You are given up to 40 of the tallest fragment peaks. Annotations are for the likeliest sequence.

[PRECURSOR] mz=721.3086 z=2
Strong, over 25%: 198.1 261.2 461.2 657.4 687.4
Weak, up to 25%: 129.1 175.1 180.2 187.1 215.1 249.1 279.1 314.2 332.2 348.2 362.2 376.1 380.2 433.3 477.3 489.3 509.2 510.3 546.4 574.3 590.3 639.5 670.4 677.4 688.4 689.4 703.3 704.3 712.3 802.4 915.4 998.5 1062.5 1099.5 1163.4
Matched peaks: 175.1: y1 +R | 489.3: y4 +NAE | 590.3: y5 +T | 687.4: y6 +P | 802.4: y7 +D | 915.4: y8 +L | 1062.5: y9 +M(+15.99) | 1163.4: y10 +T | 279.1: b2 +M(+15.99)M | 380.2: b3 +T | 670.4: y6-17 | 261.2: b2-18 | 362.2: b3-18 | 509.2: b4-18 | 712.3: p-18^2 | 688.4: y6 M+1
Possible sequences: {"M(+15.99)MTM(+15.99)LDPTNAER": "tentative, 55%", "MM(+15.99)TM(+15.99)LDPTNAER": "tentative, 45%"}
The doubt is over which residue is modified.

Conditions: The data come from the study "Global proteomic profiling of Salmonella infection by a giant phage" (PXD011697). Sample conditions: organism: Salmonella enterica serovar Typhimurium; material: cells; medium: M9CA medium with glucose. Enzyme: trypsin. What were the spectra measured on? Orbitrap Fusion Lumos. MS2 resolution: low (0.5 m/z tolerance).